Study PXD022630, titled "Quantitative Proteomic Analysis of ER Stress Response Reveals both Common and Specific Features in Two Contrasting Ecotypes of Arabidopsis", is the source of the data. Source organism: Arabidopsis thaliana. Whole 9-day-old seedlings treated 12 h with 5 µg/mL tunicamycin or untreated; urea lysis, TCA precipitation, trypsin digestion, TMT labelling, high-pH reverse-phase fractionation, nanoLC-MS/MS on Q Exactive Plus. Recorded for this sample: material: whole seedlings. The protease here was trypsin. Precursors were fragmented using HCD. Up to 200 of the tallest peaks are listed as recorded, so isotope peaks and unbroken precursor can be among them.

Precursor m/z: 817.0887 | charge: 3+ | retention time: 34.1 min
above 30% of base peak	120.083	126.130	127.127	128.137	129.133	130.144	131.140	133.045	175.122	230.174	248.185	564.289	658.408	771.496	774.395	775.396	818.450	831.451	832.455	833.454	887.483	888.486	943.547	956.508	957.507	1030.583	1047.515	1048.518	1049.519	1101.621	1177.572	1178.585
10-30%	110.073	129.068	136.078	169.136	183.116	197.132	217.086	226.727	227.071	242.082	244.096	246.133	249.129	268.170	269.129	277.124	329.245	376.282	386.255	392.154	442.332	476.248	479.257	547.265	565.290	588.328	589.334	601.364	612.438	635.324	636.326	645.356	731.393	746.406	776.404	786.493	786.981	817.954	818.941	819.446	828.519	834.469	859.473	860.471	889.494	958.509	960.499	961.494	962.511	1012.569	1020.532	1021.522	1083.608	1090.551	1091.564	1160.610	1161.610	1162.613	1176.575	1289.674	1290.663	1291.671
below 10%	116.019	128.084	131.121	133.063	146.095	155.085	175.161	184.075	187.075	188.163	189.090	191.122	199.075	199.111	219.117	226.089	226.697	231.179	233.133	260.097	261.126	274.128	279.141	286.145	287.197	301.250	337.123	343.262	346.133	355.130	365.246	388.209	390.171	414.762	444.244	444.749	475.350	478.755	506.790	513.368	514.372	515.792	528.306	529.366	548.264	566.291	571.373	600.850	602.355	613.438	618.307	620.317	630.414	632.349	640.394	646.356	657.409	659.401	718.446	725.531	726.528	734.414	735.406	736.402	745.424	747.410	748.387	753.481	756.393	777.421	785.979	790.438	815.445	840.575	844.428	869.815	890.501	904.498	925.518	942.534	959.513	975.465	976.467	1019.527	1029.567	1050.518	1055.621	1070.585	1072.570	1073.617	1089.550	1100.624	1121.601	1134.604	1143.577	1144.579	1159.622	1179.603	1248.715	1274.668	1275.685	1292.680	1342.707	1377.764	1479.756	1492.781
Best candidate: [+229.1629]-GVSDGELC[+57.0215]IISEEPVAPYER
Reliability: 0.99
Calculated mass: 2448.2045 Da | Precursor error: +16.2 ppm | Intensity explained: 47% | Protein match: Monodehydroascorbate reductase 4, peroxisomal (MDAR4, Q9LK94) | Protein's organism: Arabidopsis thaliana | Precursor neutral mass: 2448.244 Da
Explained peaks: 774.395 b6; 831.451 y7; 832.455 y7 M+1; 131.140 reporter ion; 129.133 reporter ion; 775.396 b6 M+1; 230.174 intact tag; 126.130 reporter ion; 127.127 reporter ion; 130.144 reporter ion; 128.137 reporter ion; 887.483 b7; 133.045 imm(C(cam)); 888.486 b7 M+1; 175.122 y1; 1048.518 b8 M+1; 1049.519 b8 M+2; 833.454 y7 M+2; 1047.515 b8; 564.289 y4; 776.404 b6 M+2; 588.328 b4; 889.494 b7 M+2; 635.324 y5; 1176.575 y10; 565.290 y4 M+1; 547.265 y4-NH3; 136.078 imm(Y); 636.326 y5 M+1; 645.356 b5; 589.334 b4 M+1; 1161.610 b9 M+1; 1160.610 b9; 960.499 y8; 1291.671 y11 M+2; 1290.663 y11 M+1; 834.469 y7 M+3; 746.406 a6; 1289.674 y11; 268.170 internal PVA; 242.082 internal SDG-H2O; 1162.613 b9 M+2; 747.410 a6 M+1; 646.356 b5 M+1; 346.133 internal SEE; 1089.550 y9; 548.264 y4-NH3 M+1; 1050.518 b8 M+3; 618.307 y5-NH3; 1019.527 a8; 566.291 y4 M+2; 1292.680 y11 M+3; 756.393 b6-H2O; 890.501 b7 M+3; 390.171 internal PYE; 231.179 intact tag M+1; 1342.707 b11-H2O; 260.097 internal SDG; 287.197 b1